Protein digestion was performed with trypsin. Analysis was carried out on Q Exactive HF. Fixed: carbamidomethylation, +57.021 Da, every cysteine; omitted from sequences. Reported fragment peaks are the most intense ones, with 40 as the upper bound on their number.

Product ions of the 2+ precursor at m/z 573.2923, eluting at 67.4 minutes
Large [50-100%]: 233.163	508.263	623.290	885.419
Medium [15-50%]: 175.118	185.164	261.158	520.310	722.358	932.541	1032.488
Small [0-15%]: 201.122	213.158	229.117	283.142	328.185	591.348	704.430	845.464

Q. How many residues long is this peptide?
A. Residues: 8.

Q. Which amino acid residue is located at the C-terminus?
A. Arginine [R].

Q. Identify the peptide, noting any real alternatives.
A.
1. IFYVN(+0.98)WFR (confidence 99%)

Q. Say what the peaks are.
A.
y1	175.118
a2	233.163
b2	261.158
y3	508.263
y4	623.290
y5	722.358
y6	885.419
y7	1032.488

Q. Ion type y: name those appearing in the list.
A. y1, y3, y4, y5, y6 and y7.

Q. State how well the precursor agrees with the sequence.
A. Compared with the calculated m/z (573.2926), the error amounts to -0.5 ppm.

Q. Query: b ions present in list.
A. b2.

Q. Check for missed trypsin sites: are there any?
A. Zero missed sites.